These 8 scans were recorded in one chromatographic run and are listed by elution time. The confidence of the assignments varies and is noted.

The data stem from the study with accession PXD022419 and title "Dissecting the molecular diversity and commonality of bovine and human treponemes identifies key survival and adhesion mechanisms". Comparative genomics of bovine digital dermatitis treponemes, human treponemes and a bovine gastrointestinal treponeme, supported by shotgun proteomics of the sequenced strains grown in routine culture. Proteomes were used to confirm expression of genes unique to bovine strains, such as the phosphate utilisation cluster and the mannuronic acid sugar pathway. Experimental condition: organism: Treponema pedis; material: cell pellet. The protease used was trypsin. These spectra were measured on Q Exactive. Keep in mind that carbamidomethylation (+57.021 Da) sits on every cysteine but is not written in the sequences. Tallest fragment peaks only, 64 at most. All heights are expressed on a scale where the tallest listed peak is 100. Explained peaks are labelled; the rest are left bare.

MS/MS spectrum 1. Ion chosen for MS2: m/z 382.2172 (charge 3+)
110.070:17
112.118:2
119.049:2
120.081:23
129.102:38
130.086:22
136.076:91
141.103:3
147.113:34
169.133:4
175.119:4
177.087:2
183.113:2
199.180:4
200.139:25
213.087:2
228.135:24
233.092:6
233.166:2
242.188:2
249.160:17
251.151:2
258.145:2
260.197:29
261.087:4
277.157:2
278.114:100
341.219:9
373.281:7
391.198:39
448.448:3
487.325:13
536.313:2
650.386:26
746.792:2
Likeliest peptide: not identified

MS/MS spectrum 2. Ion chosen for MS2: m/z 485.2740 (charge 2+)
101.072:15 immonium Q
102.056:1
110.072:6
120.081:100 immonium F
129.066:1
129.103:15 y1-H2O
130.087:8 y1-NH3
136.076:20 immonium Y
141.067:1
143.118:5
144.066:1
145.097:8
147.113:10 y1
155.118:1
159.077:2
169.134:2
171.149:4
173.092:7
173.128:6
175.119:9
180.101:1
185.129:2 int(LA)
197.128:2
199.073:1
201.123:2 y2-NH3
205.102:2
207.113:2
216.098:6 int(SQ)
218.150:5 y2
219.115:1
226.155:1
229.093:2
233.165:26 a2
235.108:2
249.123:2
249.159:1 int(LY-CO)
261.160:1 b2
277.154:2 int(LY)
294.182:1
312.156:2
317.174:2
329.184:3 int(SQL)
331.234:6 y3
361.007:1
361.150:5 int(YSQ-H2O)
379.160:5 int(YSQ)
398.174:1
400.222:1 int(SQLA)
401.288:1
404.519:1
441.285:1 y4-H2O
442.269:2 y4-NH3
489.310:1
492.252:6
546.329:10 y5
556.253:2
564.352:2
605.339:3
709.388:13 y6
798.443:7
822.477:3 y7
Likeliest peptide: FLYSQLAK
Estimated confidence: 0.95
Also possible: none close
Calculated mass: 968.5331 Da
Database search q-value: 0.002

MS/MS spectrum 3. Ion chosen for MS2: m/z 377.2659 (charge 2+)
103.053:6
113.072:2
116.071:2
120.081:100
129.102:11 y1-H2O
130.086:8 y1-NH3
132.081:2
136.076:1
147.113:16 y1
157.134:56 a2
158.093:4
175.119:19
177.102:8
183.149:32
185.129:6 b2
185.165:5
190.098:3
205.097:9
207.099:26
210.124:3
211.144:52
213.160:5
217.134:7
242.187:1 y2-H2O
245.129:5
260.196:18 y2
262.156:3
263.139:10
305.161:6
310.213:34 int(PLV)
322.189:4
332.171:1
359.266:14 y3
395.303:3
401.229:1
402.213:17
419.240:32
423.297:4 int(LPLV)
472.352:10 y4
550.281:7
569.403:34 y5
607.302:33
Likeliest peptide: ALPLVLK
Estimated confidence: 0.90
Also possible: none close
Calculated mass: 752.5160 Da
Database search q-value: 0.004

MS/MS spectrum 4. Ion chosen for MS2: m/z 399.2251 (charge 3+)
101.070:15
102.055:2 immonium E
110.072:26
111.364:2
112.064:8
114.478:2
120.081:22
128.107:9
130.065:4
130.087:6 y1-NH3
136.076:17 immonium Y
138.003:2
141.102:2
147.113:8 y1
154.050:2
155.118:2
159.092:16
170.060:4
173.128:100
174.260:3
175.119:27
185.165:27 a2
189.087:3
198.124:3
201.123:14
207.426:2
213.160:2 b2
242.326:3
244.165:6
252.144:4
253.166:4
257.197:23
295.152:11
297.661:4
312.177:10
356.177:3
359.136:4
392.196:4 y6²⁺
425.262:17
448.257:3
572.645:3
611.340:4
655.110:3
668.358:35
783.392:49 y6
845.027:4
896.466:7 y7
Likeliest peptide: VLSLKDYETK
Estimated confidence: 0.30
Also possible: anything else (0.70)

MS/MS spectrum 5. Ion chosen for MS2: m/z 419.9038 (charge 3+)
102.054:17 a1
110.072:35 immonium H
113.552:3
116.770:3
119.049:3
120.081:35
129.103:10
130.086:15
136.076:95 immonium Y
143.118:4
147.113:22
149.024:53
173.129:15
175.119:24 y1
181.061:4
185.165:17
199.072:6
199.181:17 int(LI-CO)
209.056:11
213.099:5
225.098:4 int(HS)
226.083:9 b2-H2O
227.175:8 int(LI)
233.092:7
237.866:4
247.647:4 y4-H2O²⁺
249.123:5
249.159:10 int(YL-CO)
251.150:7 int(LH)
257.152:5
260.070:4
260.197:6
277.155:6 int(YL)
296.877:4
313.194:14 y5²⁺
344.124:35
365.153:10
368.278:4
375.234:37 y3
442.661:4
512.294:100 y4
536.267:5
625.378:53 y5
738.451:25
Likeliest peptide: ENYLILHSLR
Estimated confidence: 0.90
Also possible: none close
Calculated mass: 1256.6877 Da
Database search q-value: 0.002

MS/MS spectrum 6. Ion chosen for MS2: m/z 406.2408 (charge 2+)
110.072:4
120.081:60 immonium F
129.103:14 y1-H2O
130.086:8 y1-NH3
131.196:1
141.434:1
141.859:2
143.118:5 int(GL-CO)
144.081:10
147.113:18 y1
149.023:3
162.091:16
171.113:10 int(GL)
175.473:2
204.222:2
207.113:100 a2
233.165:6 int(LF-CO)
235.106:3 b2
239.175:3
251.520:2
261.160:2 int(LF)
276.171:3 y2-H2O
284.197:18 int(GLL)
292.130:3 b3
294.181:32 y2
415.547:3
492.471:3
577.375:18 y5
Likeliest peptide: SFGLLFK
Estimated confidence: 0.55
Also possible: anything else (0.45)

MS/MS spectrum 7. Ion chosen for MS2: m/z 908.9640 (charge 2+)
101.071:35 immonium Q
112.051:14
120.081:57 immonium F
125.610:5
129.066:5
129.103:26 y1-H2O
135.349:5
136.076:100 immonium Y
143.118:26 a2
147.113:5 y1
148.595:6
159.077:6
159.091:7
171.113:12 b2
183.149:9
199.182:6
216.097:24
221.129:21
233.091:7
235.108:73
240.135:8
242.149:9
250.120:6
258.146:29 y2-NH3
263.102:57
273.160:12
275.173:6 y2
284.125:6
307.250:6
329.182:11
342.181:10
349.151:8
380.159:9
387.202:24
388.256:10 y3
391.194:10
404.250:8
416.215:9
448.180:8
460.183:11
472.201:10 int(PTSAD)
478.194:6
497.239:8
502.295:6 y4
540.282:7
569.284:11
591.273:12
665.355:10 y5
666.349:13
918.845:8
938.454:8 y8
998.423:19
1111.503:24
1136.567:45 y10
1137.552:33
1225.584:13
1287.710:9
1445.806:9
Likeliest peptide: GLYSFLPTSADYNLQK
Estimated confidence: 0.95
Also possible: none close
Calculated mass: 1815.9043 Da
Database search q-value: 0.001

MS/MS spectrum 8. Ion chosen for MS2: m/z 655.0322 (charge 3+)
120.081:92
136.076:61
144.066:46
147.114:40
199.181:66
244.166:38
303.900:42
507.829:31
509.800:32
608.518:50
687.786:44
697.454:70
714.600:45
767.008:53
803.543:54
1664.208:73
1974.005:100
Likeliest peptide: unassigned